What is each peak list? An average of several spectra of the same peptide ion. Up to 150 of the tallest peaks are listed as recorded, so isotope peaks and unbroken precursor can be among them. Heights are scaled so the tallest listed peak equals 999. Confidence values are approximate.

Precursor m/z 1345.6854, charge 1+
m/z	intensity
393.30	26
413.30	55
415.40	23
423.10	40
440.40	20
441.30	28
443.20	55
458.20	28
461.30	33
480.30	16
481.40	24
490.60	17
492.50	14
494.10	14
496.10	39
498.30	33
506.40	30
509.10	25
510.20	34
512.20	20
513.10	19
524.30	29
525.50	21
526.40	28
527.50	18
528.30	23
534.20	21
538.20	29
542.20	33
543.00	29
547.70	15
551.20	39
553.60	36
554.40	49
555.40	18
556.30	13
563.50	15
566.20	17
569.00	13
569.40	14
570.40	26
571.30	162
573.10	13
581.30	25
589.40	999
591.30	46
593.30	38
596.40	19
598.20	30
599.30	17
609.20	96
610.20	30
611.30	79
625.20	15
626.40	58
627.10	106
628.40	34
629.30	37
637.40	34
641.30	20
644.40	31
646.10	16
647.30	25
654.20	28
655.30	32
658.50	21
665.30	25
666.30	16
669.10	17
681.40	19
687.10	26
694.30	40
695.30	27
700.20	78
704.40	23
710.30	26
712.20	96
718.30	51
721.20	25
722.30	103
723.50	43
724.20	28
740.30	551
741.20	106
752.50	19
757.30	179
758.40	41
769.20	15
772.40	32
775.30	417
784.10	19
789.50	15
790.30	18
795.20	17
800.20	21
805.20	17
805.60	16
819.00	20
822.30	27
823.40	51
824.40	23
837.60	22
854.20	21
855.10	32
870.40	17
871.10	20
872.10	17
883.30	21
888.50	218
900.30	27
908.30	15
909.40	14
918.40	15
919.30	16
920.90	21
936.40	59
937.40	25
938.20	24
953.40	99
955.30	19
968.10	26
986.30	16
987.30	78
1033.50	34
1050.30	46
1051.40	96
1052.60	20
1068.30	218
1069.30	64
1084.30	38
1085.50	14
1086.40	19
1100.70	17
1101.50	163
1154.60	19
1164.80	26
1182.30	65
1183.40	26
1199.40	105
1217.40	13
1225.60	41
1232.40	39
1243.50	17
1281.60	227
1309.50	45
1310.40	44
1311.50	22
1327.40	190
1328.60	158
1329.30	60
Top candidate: IMNVLGEPVDMK (almost certain)
Modifications: none
Chemical formula: C58H100N14O18S2
Monoisotopic mass: 1344.6781 Da
Matched intensity: 41%
Protein: ATP synthase subunit beta (atpD, P0ABB4)
Residues: 88-99
Protein's organism: Escherichia coli
Order taken from the database: I1-M2, N3-V4, G6-E7, P8-V9
Peak labels: b(5) or y(5)-H2O = 571.30, y(5) = 589.40, b(7)-NH3 = 740.30, b(7)-NH3 isotope = 741.20, b(7) or y(7)-H2O = 757.30, y(7) = 775.30, y(8) = 888.50, b(9) = 953.40, b(10) = 1068.30, b(10) isotope = 1069.30, y(10) = 1101.50, b(11) = 1199.40

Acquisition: Organism: Escherichia coli. Tandem mass spectra were obtained by CID. Fragment m/z values are accurate only to about 0.5.